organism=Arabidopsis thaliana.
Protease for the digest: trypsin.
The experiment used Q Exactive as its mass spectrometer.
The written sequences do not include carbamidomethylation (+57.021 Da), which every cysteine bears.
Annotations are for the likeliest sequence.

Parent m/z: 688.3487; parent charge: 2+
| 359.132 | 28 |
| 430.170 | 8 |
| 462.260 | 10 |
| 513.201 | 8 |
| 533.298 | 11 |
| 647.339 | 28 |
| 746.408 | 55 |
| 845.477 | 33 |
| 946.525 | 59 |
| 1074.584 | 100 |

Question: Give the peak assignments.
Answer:
* 462.260 = y4
* 533.298 = y5 +A
* 647.339 = y6 +N
* 746.408 = y7 +V
* 845.477 = y8 +V
* 946.525 = y9 +T
* 1074.584 = y11 +GA
* 430.170 = b4

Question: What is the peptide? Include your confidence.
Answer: DWGATVVNADLSK
Confidence: 99%
Competing matches: n/a

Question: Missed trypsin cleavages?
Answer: None.

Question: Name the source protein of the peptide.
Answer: Protein HIGH CHLOROPHYLL FLUORESCENCE PHENOTYPE 244, chloroplastic (HCF244, O65502), residues 122 to 134 (not unique: other genes encoding it, 1).